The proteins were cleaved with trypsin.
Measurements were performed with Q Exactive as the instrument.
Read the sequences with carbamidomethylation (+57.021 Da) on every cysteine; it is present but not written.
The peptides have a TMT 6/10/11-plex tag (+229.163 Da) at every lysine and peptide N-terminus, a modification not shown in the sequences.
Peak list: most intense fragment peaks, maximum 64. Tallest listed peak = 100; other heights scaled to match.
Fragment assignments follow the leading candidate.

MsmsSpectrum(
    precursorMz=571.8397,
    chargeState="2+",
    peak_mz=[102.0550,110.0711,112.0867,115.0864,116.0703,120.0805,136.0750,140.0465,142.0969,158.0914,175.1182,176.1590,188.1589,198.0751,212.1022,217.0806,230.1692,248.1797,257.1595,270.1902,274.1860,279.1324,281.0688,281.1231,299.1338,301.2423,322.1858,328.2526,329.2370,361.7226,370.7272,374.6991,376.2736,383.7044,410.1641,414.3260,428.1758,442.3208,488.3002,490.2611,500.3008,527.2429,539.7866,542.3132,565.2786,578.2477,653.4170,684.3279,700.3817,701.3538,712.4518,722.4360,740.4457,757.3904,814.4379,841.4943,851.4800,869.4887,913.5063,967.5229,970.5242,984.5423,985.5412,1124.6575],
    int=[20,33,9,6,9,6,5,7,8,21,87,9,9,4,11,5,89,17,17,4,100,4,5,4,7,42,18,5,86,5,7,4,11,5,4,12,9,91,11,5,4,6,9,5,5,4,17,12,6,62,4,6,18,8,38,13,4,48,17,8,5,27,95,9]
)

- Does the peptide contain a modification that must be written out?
  No, none.

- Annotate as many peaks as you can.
  102.0550 imm E, 112.0867 imm R-NH3, 158.0914 y1-NH3, 175.1182 y1, 212.1022 internal-PN, 217.0806 internal-SE, 230.1692 whole tag, 257.1595 y2-NH3, 274.1860 y2, 281.1231 internal-PNS-H2O, 299.1338 internal-PNS, 301.2423 a1, 329.2370 b1, 414.3260 a2, 428.1758 internal-PNSE, 442.3208 b2, 490.2611 y4, 527.2429 internal-PNSEV, 653.4170 b4, 684.3279 y6-NH3, 701.3538 y6, 712.4518 a5, 722.4360 b5-H2O, 740.4457 b5, 814.4379 y7, 841.4943 a6, 851.4800 b6-H2O, 869.4887 b6

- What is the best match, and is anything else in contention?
  VIPNSEVR
Assignment confidence: 0.99

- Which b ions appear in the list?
  b1, b2, b4, b5 and b6.

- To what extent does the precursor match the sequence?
  The computed m/z is 571.8402; the error is therefore -0.8 ppm.

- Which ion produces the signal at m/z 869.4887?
  Ion: b6. m/z: 869.4887. Corresponds to the first 6 residues (VIPNSE), charge 1+.

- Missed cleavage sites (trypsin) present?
  Zero missed sites.